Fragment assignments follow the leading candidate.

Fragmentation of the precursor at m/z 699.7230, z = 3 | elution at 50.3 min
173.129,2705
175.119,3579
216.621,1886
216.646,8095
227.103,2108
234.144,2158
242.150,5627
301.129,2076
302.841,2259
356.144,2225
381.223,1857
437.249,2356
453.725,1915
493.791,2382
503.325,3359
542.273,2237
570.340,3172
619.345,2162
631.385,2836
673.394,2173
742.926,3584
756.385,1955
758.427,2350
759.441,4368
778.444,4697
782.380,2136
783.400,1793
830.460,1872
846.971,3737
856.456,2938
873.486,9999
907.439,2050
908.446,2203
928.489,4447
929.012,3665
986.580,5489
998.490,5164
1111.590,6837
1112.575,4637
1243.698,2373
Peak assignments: 175.119 (y1), 503.325 (y4), 631.385 (y5), 759.441 (y6), 873.486 (y7), 437.249 (y7++), 986.580 (y8), 493.791 (y8++), 1243.698 (y11), 742.926 (y14++), 778.444 (y15++), 846.971 (y16++), 928.489 (y17++), 242.150 (b2), 542.273 (b4), 783.400 (b7), 998.490 (b10), 1111.590 (b11), 856.456 (y7-NH3), 570.340 (y10-NH3++), 301.129 (int YH)
Best candidate: LQYHAGLASGLLNQQSLKR
Estimated confidence: 99%
Modifications: none | Monoisotopic mass: 2096.1491 Da | Explained intensity: 62% | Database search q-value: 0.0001 | Protein's organism: Mus musculus | Precursor neutral mass: 2096.147 Da | Order not fixed by the main ion series: L1-Q2, G6-L7, S9-G10, S16-K18

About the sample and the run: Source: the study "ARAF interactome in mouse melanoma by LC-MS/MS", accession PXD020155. The sample was taken from Mus musculus. Conditions of this sample: strain: NRAS-mutated mouse melanoma cells; material: cultured melanoma cells; medium: HAM F-12 with 10% fetal bovine serum; extract: anti-ARAF immunoprecipitation, on-bead tryptic digest. Proteolytic enzyme: trypsin. Fragment spectra were generated by HCD and measured on Q Exactive HF-X.